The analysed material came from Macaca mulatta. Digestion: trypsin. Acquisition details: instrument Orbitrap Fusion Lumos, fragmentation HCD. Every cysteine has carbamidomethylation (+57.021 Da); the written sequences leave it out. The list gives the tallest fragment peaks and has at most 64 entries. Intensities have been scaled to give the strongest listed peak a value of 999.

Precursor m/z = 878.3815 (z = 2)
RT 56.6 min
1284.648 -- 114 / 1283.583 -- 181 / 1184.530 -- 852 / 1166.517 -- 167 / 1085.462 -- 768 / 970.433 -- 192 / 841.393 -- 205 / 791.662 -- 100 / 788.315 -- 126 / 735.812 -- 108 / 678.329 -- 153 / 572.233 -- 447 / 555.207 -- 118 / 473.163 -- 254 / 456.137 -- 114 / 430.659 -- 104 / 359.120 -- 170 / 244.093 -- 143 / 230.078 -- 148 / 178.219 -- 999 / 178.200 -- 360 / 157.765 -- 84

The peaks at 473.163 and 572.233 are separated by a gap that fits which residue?
Gap 99.070: valine (V), residue mass 99.068.

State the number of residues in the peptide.
15 residues.

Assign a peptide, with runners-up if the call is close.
{"DNENVVN[Deamidated]EYSSDLEK": "99%"}

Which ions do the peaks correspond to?
| m/z | ion |
|---|---|
| 1184.530 | y10 |
| 1085.462 | y9 |
| 572.233 | b5 |
| 473.163 | b4 |
| 841.393 | y7 |
| 970.433 | y8 |
| 359.120 | b3 |
| 1166.517 | y10-H2O |
| 678.329 | y6 |
| 230.078 | b2 |
| 244.093 | int NE |
| 555.207 | b5-NH3 |
| 456.137 | b4-NH3 |

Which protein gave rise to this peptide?
Fibrinogen beta chain (FGB, F6UZ87), residues 164 to 178; number of other genes with the same peptide: 1.

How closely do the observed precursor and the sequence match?
Using the theoretical m/z of 878.3814, one obtains an error of +0.1 ppm.

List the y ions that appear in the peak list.
y6, y7, y8, y9 and y10.